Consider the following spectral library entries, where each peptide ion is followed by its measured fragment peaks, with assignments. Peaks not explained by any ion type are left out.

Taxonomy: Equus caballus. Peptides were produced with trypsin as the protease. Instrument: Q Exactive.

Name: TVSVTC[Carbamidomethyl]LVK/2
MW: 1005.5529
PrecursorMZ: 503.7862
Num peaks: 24
129.103 81 y1-H2O
130.087 27 y1-NH3
133.044 24 C(cam) immonium
147.113 51 y1
159.113 60 internal VS-CO
173.129 999 a2
187.108 56 internal VS
201.124 119 b2
246.128 27 internal C[Carbamidomethyl]L-CO
246.182 39 y2
262.086 63 internal TC[Carbamidomethyl]
270.146 37 b3-H2O
274.123 31 internal C[Carbamidomethyl]L
288.157 41 b3
359.266 31 y3
373.191 17 internal C[Carbamidomethyl]LV
375.171 64 internal TC[Carbamidomethyl]L
448.188 30 internal SVTC[Carbamidomethyl]
470.263 26 b5-H2O
474.239 21 internal VTC[Carbamidomethyl]L
519.298 28 y4
620.346 64 y5
719.414 19 y6
806.447 140 y7
P(correct): 99%

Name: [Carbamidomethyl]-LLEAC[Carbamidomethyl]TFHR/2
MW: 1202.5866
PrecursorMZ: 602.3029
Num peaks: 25
102.056 11 E immonium
110.072 78 H immonium
120.081 13 F immonium
133.043 17 C(cam) immonium
143.118 999 a1
158.093 15 y1-NH3
175.119 157 y1
215.140 19 internal LE-CO
243.135 13 internal LE
256.203 398 a2
284.198 52 b2
285.136 12 internal FH
295.152 43 y2-NH3
312.179 39 y2
413.240 23 b3
442.221 14 y3-NH3
459.248 25 y3
560.296 39 y4
720.326 52 y5
774.337 14 y6-NH3
791.364 140 y6
902.395 36 y7-H2O
903.386 37 y7-NH3
920.406 275 y7
1033.491 114 y8
P(correct): 90%